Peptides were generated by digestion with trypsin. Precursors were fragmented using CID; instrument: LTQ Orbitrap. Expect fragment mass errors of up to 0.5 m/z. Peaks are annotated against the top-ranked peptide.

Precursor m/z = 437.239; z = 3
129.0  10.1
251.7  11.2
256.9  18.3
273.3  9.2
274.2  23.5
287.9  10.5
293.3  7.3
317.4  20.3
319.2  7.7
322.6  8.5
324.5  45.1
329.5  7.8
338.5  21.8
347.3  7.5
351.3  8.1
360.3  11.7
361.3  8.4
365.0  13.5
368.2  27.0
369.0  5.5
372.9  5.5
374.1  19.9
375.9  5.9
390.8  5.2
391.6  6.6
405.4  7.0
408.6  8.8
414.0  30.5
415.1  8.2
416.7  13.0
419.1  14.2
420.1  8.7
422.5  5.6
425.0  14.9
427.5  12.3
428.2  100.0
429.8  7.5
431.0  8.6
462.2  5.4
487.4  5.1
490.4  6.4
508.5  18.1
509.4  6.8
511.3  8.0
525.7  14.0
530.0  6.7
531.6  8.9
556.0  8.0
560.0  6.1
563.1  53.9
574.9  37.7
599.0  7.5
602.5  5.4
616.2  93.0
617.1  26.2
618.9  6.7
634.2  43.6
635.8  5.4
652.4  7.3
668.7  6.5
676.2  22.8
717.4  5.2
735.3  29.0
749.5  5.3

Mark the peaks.
319.2 -> y3 +ATK | 563.1 -> y5 +ED | 634.2 -> y6 +A | 735.3 -> y7 +T | 368.2 -> y7(2+) | 462.2 -> b4 | 676.2 -> b6 +IT | 338.5 -> b6(2+) | 374.1 -> b7(2+) +A | 531.6 -> b10(2+) +EDA | 525.7 -> y10-18(2+)

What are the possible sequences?
1) LKGYITAEDATK	98%

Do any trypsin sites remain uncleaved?
The enzyme failed to cut after K2, giving a count of 1.